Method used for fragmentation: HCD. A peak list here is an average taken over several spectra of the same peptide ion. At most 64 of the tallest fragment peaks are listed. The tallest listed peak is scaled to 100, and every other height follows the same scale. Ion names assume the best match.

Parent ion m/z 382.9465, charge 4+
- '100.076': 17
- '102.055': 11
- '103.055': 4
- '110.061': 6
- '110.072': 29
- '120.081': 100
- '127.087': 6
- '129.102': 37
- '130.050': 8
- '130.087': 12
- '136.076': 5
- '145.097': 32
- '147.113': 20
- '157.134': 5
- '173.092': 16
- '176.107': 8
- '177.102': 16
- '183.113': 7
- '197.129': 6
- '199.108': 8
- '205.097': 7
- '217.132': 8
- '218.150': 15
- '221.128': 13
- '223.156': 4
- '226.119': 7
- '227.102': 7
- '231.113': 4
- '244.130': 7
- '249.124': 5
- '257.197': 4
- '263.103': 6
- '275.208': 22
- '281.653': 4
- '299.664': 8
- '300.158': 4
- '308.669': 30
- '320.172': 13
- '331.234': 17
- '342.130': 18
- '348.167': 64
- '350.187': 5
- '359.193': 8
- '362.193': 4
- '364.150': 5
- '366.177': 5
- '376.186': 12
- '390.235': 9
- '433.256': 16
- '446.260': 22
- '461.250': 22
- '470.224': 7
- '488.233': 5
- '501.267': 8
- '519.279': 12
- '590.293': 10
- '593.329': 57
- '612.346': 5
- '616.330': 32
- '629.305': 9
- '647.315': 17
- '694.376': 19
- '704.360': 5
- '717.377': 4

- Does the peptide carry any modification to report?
  Modifications to report: none.

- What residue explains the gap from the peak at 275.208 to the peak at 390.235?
  The distance between the peaks is 115.027, which fits the residue mass of aspartate (D), 115.027.

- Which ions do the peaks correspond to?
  {"a1": 102.06, "immonium H": 110.07, "immonium F": 120.08, "y1-H2O": 129.10, "y1-NH3": 130.09, "y1": 147.11, "internal GF-CO": 177.10, "internal TP": 199.11, "internal GF": 205.10, "internal FT-CO": 221.13, "internal PE": 227.10, "internal FT-H2O": 231.11, "internal DK": 244.13, "internal FT": 249.12, "y2-H2O": 257.20, "y2": 275.21, "y5-H2O 2+": 299.66, "y5-NH3 2+": 300.16, "y5 2+": 308.67, "internal PED": 342.13, "b3-H2O": 348.17, "y6-H2O 2+": 350.19, "y6 2+": 359.19, "b3": 366.18, "y3": 390.24, "internal PEDK": 470.22, "y4-H2O": 501.27, "y4": 519.28, "b5-H2O": 590.29, "y5": 616.33, "b6-H2O": 647.32, "y6": 717.38}

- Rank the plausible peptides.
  {"EVHIEGFTPEDKK": 0.99}

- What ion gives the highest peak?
  m/z 120.081 is labelled immonium F, which refers to the immonium ion of phenylalanine.

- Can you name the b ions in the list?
  b3.